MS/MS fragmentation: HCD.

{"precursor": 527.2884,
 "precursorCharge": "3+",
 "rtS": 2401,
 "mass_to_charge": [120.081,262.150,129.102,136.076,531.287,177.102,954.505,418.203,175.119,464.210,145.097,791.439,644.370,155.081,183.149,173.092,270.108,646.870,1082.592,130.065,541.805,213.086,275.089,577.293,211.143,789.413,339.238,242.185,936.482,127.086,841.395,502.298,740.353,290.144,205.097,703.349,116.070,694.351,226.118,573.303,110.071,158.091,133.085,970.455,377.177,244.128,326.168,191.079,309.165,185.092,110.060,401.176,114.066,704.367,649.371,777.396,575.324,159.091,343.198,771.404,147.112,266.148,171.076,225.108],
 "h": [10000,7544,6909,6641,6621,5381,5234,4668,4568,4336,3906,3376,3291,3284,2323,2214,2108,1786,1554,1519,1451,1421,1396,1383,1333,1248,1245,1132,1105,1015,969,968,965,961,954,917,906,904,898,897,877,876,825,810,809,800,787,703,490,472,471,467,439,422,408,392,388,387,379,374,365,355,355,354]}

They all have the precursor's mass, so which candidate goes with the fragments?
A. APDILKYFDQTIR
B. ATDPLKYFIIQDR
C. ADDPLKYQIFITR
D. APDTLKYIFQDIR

Answer: B, ATDPLKYFIIQDR.

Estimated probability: 99%
Assigned peaks:
| m/z | ion |
|---|---|
| 175.119 | y1 |
| 290.144 | y2 |
| 418.203 | y3 |
| 531.287 | y4 |
| 266.148 | y4(2+) |
| 644.370 | y5 |
| 791.439 | y6 |
| 954.505 | y7 |
| 1082.592 | y8 |
| 541.805 | y8(2+) |
| 646.870 | y10(2+) |
| 173.092 | b2 |
| 789.413 | b7 |
| 936.482 | b8 |
| 158.091 | y1-NH3 |
| 401.176 | y3-NH3 |
| 155.081 | b2-H2O |
| 270.108 | b3-H2O |
| 771.404 | b7-H2O |
| 145.097 | a2 |
| 183.149 | internal PL-CO |
| 185.092 | internal DP-CO |
| 211.143 | internal PL |
| 213.086 | internal DP |
| 242.185 | internal LK |
| 326.168 | internal DPL |
| 339.238 | internal PLK |
| 502.298 | internal PLKY |
| 649.371 | internal PLKYF |
| 120.081 | imm(F) |
| 136.076 | imm(Y) |